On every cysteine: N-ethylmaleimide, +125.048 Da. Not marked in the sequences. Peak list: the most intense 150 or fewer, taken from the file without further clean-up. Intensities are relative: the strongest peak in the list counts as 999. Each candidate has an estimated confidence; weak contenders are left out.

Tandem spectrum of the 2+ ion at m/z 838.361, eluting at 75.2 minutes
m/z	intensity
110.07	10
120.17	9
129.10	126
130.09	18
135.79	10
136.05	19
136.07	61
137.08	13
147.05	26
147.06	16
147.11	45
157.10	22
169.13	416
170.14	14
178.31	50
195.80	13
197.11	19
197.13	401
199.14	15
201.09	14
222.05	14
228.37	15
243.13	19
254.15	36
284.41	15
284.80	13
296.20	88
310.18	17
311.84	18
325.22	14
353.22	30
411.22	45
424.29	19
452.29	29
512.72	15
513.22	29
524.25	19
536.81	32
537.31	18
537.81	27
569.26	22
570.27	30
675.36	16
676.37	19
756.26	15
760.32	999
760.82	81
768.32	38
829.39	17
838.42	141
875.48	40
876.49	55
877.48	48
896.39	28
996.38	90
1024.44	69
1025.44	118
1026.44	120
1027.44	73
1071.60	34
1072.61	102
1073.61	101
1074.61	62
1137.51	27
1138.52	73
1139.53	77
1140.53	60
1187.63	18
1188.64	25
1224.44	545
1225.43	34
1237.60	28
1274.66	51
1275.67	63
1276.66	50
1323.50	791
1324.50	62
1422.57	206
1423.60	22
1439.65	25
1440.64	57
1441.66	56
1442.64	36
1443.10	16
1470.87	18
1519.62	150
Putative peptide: GVPVVCCCETYK
Posterior probability: 99%
Theoretical neutral mass: 1674.7092 Da; Share of listed intensity explained: 67%; Backbone bonds with an ion: 9 of 11; Stretches of unproven order: G1-V2, C8-E9
Matched peaks: 129.10 = a2, 130.09 = y1-NH3, 136.07 = immonium Y, 137.08 = immonium Y isotope, 147.11 = y1, 157.10 = b2, 169.13 = int(VP-CO), 170.14 = int(VP-CO) isotope, 197.13 = int(VP), 199.14 = int(VV), 254.15 = b3, 296.20 = int(VPV), 310.18 = y2, 325.22 = a4, 353.22 = b4, 411.22 = y3, 424.29 = a5, 452.29 = b5, 524.25 = int(PVVC), 760.32 = y10²⁺, 760.82 = y10²⁺ isotope, 768.32 = y5, 996.38 = y6, 1224.44 = y7, 1225.43 = y7 isotope, 1323.50 = y8, 1324.50 = y8 isotope, 1422.57 = y9, 1519.62 = y10
Likely interfering peptide: EARPDYYELVSDPVSLNTIEAK [z=3] - 569.26 = b5, 875.48 = y8, 1024.44 = b8, 1071.60 = y10

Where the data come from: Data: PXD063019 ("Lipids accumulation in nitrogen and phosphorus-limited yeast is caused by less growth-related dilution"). The study's record names Yarrowia lipolytica and Rhodotorula toruloides. enzyme=trypsin. Method used for fragmentation: HCD.